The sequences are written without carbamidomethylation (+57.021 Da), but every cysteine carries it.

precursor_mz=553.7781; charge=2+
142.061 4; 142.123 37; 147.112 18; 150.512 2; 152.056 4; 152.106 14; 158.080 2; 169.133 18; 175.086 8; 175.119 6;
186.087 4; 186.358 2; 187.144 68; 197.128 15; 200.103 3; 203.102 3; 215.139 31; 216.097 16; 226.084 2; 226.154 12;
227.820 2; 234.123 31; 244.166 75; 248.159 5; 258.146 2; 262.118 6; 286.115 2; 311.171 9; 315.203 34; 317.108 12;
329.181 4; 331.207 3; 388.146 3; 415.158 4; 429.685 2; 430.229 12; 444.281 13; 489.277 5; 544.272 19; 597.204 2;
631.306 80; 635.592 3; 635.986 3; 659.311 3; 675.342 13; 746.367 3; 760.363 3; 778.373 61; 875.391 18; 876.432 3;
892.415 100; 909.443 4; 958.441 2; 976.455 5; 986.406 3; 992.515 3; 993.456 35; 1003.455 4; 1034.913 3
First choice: LTNFSNDAPK
Posterior probability: 99%
Alternative assignments: none in contention
Mods: none | Formula: C48H75N13O17 | Monoisotopic mass: 1105.5404 Da | Precursor mass error: +1.1 ppm | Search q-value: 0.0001 | Source protein: Mediator of RNA polymerase II transcription subunit 13 (let-19, Q93442) | Stretches of unproven order: none
Annotated peaks:
y1	147.112
a2	187.144
b2-H2O	197.128
b2	215.139
internal TN	216.097
y2-H2O	226.154
internal NF-CO	234.123
y2	244.166
internal NF	262.118
b3-H2O	311.171
y3	315.203
internal SND	317.108
b3	329.181
internal SNDA	388.146
y4	430.229
y5	544.272
y6	631.306
b6-H2O	659.311
y7-H2O	760.363
y7	778.373
y8-NH3	875.391
y8	892.415
y9	993.456

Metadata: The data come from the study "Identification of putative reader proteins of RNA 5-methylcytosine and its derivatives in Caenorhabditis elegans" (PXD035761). Sample species: Caenorhabditis elegans. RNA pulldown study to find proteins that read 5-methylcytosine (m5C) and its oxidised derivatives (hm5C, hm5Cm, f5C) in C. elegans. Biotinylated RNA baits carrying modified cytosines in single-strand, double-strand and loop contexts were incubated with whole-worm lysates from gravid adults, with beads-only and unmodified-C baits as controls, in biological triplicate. Conditions of this sample: material: whole worm lysate, RNA bait pulldown; time: gravid adult; medium: NGM plates with E. coli HB101. The digestion used trypsin. Spectra were acquired on Q Exactive. The software merged each recognised isotope cluster into one peak at charge 1.